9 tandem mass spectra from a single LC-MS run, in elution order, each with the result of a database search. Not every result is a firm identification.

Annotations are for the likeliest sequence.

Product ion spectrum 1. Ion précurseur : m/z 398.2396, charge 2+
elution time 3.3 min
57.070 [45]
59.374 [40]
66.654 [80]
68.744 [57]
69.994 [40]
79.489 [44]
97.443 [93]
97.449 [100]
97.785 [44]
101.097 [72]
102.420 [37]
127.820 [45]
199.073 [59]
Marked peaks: -
Leading candidate: none found
Measured neutral mass: 794.465 Da

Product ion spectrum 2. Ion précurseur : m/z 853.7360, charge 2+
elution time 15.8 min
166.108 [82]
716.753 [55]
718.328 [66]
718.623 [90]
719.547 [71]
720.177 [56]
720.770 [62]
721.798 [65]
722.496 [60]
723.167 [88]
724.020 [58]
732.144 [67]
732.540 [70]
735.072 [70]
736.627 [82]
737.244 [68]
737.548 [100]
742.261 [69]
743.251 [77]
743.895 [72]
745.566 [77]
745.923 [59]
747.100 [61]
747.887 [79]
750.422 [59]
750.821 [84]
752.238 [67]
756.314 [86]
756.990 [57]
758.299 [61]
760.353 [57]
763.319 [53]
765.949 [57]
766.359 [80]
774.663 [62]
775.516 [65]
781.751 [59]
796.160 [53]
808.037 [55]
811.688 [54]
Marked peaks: -
Leading candidate: unassigned
Measured neutral mass: 1705.457 Da

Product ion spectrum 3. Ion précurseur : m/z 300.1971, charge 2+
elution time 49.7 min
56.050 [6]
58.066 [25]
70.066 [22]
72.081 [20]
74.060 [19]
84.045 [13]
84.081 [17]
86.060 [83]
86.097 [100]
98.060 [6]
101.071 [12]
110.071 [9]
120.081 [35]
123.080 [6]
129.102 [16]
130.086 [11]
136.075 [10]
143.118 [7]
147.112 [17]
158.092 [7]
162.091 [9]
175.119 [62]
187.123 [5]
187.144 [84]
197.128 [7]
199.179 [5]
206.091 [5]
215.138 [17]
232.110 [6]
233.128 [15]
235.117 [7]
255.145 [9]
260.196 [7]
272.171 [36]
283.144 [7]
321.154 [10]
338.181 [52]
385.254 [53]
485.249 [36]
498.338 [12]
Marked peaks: -
Leading candidate: unidentified
Measured neutral mass: 598.380 Da

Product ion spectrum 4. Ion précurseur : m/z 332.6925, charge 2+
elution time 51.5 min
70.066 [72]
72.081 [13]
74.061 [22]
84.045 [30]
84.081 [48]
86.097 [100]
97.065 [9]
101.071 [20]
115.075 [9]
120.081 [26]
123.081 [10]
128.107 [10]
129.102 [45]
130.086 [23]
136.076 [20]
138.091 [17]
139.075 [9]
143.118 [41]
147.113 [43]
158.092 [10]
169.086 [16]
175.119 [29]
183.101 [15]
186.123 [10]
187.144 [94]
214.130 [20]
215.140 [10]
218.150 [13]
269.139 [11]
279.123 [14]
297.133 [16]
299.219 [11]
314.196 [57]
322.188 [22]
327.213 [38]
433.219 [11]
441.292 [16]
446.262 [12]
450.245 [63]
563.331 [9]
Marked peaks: -
Leading candidate: no confident match
Measured neutral mass: 663.370 Da

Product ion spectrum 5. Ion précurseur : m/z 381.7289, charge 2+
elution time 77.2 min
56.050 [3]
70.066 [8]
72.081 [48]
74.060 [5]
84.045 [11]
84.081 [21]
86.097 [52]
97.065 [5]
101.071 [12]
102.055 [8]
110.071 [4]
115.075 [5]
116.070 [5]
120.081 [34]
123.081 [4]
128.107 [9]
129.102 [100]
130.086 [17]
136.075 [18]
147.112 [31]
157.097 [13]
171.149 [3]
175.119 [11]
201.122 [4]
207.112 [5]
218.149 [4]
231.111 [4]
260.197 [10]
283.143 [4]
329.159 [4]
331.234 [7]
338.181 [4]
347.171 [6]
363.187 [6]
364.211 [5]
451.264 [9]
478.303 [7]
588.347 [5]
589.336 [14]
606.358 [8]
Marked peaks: imm(V) 72.081, imm(Q-NH3) 84.045, imm(K-NH3) 84.081, imm(L/I) 86.097, imm(Q) 101.071, imm(F) 120.081, a2 129.102, y1-NH3 130.086, y1 147.112, b2 157.097, y2 260.197, y3 331.234, internal-QFA 347.171, y4 478.303, y5-NH3 589.336, y5 606.358
Leading candidate: GVQFALK
How sure: 90%
Share of listed intensity explained: 73%; Measured neutral mass: 761.443 Da; Order taken from the database: G1-V2

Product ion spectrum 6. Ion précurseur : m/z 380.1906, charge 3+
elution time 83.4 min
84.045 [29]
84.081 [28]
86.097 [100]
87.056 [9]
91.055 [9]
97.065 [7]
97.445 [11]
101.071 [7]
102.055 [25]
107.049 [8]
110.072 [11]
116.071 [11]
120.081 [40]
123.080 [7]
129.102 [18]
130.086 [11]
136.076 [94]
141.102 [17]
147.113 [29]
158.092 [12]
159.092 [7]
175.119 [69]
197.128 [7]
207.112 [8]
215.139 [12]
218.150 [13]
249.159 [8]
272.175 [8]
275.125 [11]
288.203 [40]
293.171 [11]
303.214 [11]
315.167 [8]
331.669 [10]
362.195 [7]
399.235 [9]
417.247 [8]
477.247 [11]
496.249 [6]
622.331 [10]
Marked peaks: -
Leading candidate: no reliable match
Measured neutral mass: 1137.550 Da

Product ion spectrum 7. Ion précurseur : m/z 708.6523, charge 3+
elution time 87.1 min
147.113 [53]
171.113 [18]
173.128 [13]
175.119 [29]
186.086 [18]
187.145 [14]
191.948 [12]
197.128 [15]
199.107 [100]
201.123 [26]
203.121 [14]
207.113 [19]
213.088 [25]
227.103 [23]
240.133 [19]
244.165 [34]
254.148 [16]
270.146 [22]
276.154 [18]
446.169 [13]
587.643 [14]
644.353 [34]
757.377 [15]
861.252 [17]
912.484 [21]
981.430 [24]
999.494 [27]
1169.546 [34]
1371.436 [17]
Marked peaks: -
Leading candidate: no reliable match
Measured neutral mass: 2122.935 Da

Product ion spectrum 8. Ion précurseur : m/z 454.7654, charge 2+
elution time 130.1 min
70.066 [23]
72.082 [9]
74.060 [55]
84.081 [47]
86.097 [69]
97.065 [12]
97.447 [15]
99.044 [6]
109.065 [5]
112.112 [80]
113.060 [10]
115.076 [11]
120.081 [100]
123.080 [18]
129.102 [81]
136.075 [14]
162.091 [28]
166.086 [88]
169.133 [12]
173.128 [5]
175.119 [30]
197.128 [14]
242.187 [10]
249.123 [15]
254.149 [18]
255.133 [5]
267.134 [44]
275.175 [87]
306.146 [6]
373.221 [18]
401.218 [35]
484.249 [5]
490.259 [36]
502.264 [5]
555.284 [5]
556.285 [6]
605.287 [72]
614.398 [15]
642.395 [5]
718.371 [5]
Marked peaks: -
Leading candidate: not identified
Measured neutral mass: 907.516 Da

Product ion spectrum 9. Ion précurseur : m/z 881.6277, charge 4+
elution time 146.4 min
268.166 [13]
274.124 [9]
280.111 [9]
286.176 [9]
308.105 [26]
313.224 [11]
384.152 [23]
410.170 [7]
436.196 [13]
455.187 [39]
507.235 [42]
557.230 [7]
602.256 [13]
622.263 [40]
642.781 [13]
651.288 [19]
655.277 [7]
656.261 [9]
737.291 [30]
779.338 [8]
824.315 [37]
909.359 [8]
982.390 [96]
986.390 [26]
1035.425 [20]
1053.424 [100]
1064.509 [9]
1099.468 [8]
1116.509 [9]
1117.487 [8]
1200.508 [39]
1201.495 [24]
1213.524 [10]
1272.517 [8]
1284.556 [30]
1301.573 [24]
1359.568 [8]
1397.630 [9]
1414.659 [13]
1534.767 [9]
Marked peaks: -
Leading candidate: unassigned
Measured neutral mass: 3522.482 Da

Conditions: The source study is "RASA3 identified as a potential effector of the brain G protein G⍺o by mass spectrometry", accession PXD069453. In terms of species, the sample is from Mus musculus. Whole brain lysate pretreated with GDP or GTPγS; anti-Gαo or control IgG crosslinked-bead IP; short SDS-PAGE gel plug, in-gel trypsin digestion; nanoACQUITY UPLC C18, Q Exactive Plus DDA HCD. Sample conditions: material: whole brain lysate immunoprecipitate; treatment: anti-Gαo IP, GDP; dose: 100 µM nucleotide; extract: gel plug in-gel tryptic digest. Protease used: trypsin. The fragmentation method was HCD, and the measurements were made on Q Exactive Plus.